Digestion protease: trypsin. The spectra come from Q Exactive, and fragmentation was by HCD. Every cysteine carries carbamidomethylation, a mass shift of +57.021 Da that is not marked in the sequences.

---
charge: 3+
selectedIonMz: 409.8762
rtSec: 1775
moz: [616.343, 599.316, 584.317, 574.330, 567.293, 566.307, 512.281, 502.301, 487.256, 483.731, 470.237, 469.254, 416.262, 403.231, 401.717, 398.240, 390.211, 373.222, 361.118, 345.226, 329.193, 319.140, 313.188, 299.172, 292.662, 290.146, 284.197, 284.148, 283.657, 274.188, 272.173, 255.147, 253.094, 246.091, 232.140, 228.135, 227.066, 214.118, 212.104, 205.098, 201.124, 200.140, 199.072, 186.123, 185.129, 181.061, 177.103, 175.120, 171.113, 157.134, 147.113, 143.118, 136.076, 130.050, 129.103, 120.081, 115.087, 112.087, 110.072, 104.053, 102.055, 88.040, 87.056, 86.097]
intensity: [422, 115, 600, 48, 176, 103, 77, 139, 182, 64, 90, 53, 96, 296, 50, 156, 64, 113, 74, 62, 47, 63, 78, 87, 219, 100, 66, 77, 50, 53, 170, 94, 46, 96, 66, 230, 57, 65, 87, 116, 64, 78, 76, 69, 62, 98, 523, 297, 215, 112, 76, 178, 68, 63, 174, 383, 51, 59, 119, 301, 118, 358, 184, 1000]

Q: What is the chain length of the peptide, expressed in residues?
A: 11 residues in total.

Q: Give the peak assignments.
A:
175.120,y1 +R
272.173,y2 +P
373.222,y3 +T
584.317,y5 +PN
292.662,y5++
171.113,b2 +VA
284.197,b3 +I
398.240,b4 +N
255.147,y2-NH3
469.254,y4-H2O
470.237,y4-NH3
566.307,y5-H2O
567.293,y5-NH3
283.657,y5-H2O++
284.148,y5-NH3++
143.118,a2
157.134,internal-AI-CO
185.129,internal-AI
200.140,internal-IN-CO
212.104,internal-PN
228.135,internal-IN
246.091,internal-NM
299.172,internal-AIN
361.118,internal-NMD
86.097,imm(L/I)
87.056,imm(N)
88.040,imm(D)
104.053,imm(M)
112.087,imm(R-NH3)

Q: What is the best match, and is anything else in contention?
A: VAINMDPNTPR - 99%
Another precursor seems to contribute: GFNVIDR/2 at m/z 410.72, with b2 205.098, y2 290.146, b3 319.140, y3 403.231, y4 502.301, y5 616.343